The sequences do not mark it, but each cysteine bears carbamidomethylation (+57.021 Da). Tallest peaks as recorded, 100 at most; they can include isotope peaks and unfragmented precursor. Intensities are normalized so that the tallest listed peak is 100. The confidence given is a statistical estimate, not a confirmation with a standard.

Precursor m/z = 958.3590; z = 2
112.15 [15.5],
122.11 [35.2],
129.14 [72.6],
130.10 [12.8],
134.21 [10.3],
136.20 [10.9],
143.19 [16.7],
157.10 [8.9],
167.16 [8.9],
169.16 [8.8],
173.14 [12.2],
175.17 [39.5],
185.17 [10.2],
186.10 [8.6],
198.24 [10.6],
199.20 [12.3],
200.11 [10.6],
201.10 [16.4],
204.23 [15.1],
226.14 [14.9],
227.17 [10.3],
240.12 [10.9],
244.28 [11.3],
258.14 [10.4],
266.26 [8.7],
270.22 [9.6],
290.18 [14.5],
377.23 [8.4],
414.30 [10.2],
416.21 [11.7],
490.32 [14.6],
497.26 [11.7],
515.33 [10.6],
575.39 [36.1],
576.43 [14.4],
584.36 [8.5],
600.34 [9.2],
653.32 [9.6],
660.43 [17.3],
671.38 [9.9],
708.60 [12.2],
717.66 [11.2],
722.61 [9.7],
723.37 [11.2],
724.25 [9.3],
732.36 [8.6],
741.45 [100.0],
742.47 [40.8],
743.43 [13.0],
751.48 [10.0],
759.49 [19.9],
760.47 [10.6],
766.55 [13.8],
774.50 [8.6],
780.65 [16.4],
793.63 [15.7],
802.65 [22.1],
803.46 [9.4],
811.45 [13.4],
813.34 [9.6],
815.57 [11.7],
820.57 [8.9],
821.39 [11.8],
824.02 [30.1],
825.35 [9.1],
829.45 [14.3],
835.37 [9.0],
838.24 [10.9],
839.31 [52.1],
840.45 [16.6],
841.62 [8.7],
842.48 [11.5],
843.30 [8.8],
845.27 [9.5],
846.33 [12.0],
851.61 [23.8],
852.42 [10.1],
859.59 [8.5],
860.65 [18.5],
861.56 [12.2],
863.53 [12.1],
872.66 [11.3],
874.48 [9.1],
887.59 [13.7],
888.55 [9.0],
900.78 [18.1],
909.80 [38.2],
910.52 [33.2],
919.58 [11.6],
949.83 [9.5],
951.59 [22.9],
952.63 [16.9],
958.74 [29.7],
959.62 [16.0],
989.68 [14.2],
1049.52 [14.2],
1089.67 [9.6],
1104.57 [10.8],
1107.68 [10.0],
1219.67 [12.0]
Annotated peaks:
ion	m/z
y1	175.17
b3-H2O	258.14
y2	290.18
y3	377.23
b5-H2O	515.33
y5	575.39
y5 isotope	576.43
y7-H3PO4	741.45
y7	839.31
y7 isotope	840.45
prec-H3PO4^2+	909.80
y9-H3PO4	951.59
y9	1049.52
Peptide call: TSSKES[+79.9663]S[+79.9663]PIPS[+79.9663]PTSDR [30%]; T[+79.9663]SSKESS[+79.9663]PIPS[+79.9663]PTSDR [20%]; TSS[+79.9663]KESS[+79.9663]PIPS[+79.9663]PTSDR [15%]; TS[+79.9663]SKESS[+79.9663]PIPS[+79.9663]PTSDR [10%]

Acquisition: The biological material was derived from Homo sapiens. Sample conditions: material: formalin-fixed paraffin-embedded brain tissue; clinical group: normal brain. Measured on Orbitrap Fusion Lumos. Fragment masses are of low resolution, good to about 0.5 m/z.